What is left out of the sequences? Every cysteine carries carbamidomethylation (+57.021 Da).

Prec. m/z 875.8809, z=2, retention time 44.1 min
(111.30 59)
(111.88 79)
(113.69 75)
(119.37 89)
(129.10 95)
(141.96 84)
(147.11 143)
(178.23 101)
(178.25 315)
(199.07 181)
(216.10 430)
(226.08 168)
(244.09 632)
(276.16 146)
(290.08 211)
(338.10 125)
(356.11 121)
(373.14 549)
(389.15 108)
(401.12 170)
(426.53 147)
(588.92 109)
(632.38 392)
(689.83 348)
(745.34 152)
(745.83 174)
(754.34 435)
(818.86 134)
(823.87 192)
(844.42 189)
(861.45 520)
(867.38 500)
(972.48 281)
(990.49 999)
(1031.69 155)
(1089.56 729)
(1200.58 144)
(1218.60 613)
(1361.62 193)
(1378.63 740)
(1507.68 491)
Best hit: NEECEVENDRISEK (confidence 99%)
Modifications: only the fixed ones | Molecular formula: C68H111N21O31S | Error: -0.2 ppm | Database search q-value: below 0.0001 | Precursor neutral mass: 1749.747 Da
What each peak is: 129.10 y1-H2O, 147.11 y1, 216.10 a2, 226.08 b2-H2O, 244.09 b2, 276.16 y2, 290.08 internal EC, 356.11 b3-NH3, 373.14 b3, 389.15 internal CEV, 632.38 y5, 689.83 y11²⁺, 745.34 y12-H2O²⁺, 745.83 y12-NH3²⁺, 754.34 y12²⁺, 818.86 y13²⁺, 844.42 y7-NH3, 861.45 y7, 867.38 parent-NH3²⁺, 972.48 y8-H2O, 990.49 y8, 1089.56 y9, 1200.58 y10-H2O, 1218.60 y10, 1361.62 y11-NH3, 1378.63 y11, 1507.68 y12

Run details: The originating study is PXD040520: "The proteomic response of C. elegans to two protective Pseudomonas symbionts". The specimen is from Caenorhabditis elegans. Recorded for this sample: material: whole body; genotype: wild type; treatment: Pseudomonas lurida MYb11; time: 12 h post L4 (young adult); medium: peptone-free medium plates. Digest: trypsin. Note that the data were acquired on Orbitrap Fusion Lumos with HCD fragmentation.